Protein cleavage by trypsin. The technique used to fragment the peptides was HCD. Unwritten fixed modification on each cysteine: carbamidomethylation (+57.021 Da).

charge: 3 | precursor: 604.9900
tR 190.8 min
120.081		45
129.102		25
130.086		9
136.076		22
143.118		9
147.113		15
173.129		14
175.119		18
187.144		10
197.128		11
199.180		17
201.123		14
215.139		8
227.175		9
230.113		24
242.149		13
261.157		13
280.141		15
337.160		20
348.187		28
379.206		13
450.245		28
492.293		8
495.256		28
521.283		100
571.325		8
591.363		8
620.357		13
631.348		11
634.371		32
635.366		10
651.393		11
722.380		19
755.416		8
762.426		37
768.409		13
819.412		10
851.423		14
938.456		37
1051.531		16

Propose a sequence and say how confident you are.
[Carbamyl]-VHGLALQISENLFSNK (0.99)

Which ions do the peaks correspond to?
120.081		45 F immonium
129.102		25 y_1-H2O
130.086		9 y_1-NH3
136.076		22 unassigned
143.118		9 unassigned
147.113		15 y_1
173.129		14 internal IS-CO
175.119		18 unassigned
187.144		10 unassigned
197.128		11 unassigned
199.180		17 unassigned
201.123		14 internal IS
215.139		8 unassigned
227.175		9 unassigned
230.113		24 unassigned
242.149		13 internal LQ
261.157		13 y_2
280.141		15 b_2
337.160		20 b_3
348.187		28 y_3
379.206		13 internal HGLA
450.245		28 b_4
492.293		8 unassigned
495.256		28 y_4
521.283		100 b_5
571.325		8 unassigned
591.363		8 unassigned
620.357		13 unassigned
631.348		11 unassigned
634.371		32 b_6
635.366		10 unassigned
651.393		11 unassigned
722.380		19 y_6
755.416		8 unassigned
762.426		37 b_7
768.409		13 unassigned
819.412		10 unassigned
851.423		14 y_7
938.456		37 y_8
1051.531		16 y_9